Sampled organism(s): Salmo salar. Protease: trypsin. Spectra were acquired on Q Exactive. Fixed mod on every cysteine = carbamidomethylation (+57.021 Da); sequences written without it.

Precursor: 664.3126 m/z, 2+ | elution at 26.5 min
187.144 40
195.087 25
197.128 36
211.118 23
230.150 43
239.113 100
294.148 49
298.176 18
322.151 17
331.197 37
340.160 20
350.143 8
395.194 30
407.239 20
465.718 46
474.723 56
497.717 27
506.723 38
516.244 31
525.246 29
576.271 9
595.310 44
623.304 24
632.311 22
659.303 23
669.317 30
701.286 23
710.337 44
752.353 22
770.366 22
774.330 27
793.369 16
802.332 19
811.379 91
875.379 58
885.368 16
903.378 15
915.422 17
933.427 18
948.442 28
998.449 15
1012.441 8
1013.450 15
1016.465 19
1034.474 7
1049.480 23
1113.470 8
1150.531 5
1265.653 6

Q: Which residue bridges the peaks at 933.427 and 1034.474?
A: Gap 101.047: threonine (T), residue mass 101.048.

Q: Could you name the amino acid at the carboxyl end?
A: Lysine (K)

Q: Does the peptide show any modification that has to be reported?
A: Yes; oxidation on M10.

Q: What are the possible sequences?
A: LTTHTDTYTM(ox)K
Confidence: 0.99

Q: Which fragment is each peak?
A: 294.148: y2, 395.194: y3, 659.303: y5, 774.330: y6, 875.379: y7, 1012.441: y8, 506.723: y8²⁺, 1113.470: y9, 669.317: b6, 770.366: b7, 933.427: b8, 1034.474: b9, 230.150: y2-CH4SO, 331.197: y3-CH4SO, 595.310: y5-CH4SO, 710.337: y6-CH4SO, 811.379: y7-CH4SO, 948.442: y8-CH4SO, 474.723: y8-CH4SO²⁺, 497.717: y8-H2O²⁺, 1049.480: y9-CH4SO, 1150.531: y10-CH4SO, 197.128: b2-H2O, 298.176: b3-H2O, 752.353: b7-H2O, 915.422: b8-H2O, 1016.465: b9-H2O, 187.144: a2, 632.311: parent-CH4SO²⁺, 322.151: int. TTH-H2O, 340.160: int. TTH